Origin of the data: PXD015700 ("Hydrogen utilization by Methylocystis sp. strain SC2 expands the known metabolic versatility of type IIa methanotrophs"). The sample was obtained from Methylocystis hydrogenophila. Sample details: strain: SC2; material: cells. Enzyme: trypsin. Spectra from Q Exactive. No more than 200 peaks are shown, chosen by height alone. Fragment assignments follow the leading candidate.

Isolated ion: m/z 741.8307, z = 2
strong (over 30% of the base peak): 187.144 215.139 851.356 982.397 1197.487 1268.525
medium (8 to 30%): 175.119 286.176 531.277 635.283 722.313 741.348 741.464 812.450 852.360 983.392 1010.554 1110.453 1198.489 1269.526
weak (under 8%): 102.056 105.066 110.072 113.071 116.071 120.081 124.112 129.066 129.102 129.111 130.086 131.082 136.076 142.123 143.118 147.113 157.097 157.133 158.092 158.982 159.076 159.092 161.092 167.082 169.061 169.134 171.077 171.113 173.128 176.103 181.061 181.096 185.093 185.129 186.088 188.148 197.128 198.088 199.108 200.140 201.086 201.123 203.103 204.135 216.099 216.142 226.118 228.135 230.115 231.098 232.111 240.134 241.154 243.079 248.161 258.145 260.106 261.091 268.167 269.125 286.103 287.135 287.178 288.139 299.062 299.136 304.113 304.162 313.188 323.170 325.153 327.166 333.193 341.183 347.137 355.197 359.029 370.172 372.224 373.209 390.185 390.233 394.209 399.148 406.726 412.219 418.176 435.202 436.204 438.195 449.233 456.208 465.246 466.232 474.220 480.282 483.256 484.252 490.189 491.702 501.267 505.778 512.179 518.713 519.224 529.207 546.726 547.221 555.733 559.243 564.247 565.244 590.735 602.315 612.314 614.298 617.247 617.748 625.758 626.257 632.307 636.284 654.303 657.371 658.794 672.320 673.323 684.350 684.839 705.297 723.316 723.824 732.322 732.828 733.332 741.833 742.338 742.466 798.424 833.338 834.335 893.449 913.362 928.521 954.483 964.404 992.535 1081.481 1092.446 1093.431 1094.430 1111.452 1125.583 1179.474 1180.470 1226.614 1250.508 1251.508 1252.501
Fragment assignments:
102.056 → E immonium
131.082 → internal-AS-CO
157.133 → internal-IA-CO
158.092 → y1-NH3
159.076 → internal-AS
175.119 → y1
185.129 → internal-IA
187.144 → a2
188.148 → a2+i
197.128 → b2-H2O
198.088 → internal-SQ-H2O
201.086 → internal-AE
215.139 → b2
216.099 → internal-SQ
216.142 → b2+i
232.111 → internal-QM-CO
243.079 → internal-ME-H2O
260.106 → internal-QM
261.091 → internal-ME
268.167 → b3-H2O
286.176 → b3
287.135 → y2-NH3
287.178 → b3+i
288.139 → y2-NH3+i
304.162 → y2
347.137 → internal-SQM
355.197 → b4-H2O
373.209 → b4
418.176 → y3-NH3
435.202 → y3
436.204 → y3+i
483.256 → b5-H2O
491.702 → y8(2+)
501.267 → b5
546.726 → y9-H2O(2+)
547.221 → y4-NH3
555.733 → y9(2+)
564.247 → y4
590.735 → y10-NH3(2+)
614.298 → b6-H2O
625.758 → y11-H2O(2+)
626.257 → y11-H2O(2+)+i
632.307 → b6
635.283 → y5
636.284 → y5+i
722.313 → y6
723.316 → y6+i
732.828 → prec-H2O(2+)
733.332 → prec-H2O(2+)+i
741.833 → prec(2+)
742.338 → prec(2+)+i
833.338 → y7-H2O
834.335 → y7-H2O+i
851.356 → y7
852.360 → y7+i
982.397 → y8
983.392 → y8+i
1092.446 → y9-H2O
1093.431 → y9-NH3
1094.430 → y9-NH3+i
1110.453 → y9
1111.452 → y9+i
1179.474 → y10-H2O
1180.470 → y10-NH3
1197.487 → y10
1198.489 → y10+i
1250.508 → y11-H2O
1251.508 → y11-NH3
1252.501 → y11-NH3+i
1268.525 → y11
1269.526 → y11+i
Rank 1: TIASQMESAEMER (prob. 0.99)
Precursor mass error: -1.5 ppm
Intensity explained: 75%
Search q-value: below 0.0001
Source protein: DNA topoisomerase 1 (topA, A0ABX6ELX5)
Precursor neutral mass: 1481.647 Da
Order taken from the database: T1-I2